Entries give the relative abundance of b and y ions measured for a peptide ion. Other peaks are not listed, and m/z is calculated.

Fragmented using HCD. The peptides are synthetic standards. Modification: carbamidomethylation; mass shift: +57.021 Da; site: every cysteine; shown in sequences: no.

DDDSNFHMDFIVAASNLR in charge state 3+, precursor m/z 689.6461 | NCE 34
175.119	125 y1
231.061	86 b2
280.661	5 y5(2+)
288.203	36 y2
316.180	4 y6(2+)
346.088	38 b3
365.714	5 y7(2+)
402.246	52 y3
433.120	9 b4
489.278	281 y4
539.183	5 b9(2+)
547.163	6 b5
560.315	547 y5
612.717	13 b10(2+)
631.352	1000 y6
687.353	17 y12(2+)
694.231	23 b6
730.421	658 y7
760.888	6 y13(2+)
831.290	107 b7
843.505	56 y8
861.425	9 y15(2+)
918.939	20 y16(2+)
962.331	81 b8
990.573	30 y9
1077.358	323 b9
1105.600	49 y10
1224.426	470 b10
1236.641	49 y11
1337.510	181 b11
1373.699	11 y12
1436.579	14 b12

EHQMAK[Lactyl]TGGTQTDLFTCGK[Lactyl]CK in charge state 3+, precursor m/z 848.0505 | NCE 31
147.113	258 y1
198.087	184 b3(2+)
267.109	672 b2
282.644	52 y4(2+)
307.143	14 y2
395.167	582 b3
449.708	19 b7(2+)
478.219	33 b8(2+)
506.729	90 b9(2+)
526.208	309 b4
543.260	9 y8(2+)
557.253	63 b10(2+)
564.281	419 y4
597.245	657 b5
600.773	56 y9(2+)
621.283	37 b11(2+)
671.806	34 b12(2+)
715.326	63 y11(2+)
729.320	291 b13(2+)
797.361	1000 b6
825.359	264 y6
859.396	54 b15(2+)
873.395	11 y15(2+)
898.409	441 b7
909.920	13 b16(2+)
955.430	238 b8
972.428	16 y7
1012.452	265 b9
1113.499	232 b10
1200.539	269 y9
1241.558	117 b11
1301.586	25 y10
1342.606	44 b12
1457.633	51 b13
1570.717	116 b14
1717.785	6 b15

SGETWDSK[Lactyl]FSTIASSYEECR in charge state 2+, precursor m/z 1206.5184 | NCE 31
145.061	13 b2
175.119	203 y1
274.103	97 b3
375.151	165 b4
561.230	66 b5
676.257	280 b6
756.298	13 y5
825.377	1000 y13(2+)
868.893	43 y14(2+)
963.405	113 b8
1110.474	62 b9
1197.506	25 b10
1302.563	21 y11
1649.748	140 y13

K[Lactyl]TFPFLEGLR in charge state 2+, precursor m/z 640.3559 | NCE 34
175.119	88 y1
288.203	17 y2
302.171	172 b2
345.224	133 y3
416.240	124 y7(2+)
449.239	96 b3
474.267	69 y4
489.774	44 y8(2+)
546.292	29 b4
587.351	96 y5
734.420	124 y6
831.472	1000 y7
978.541	516 y8
1079.588	220 y9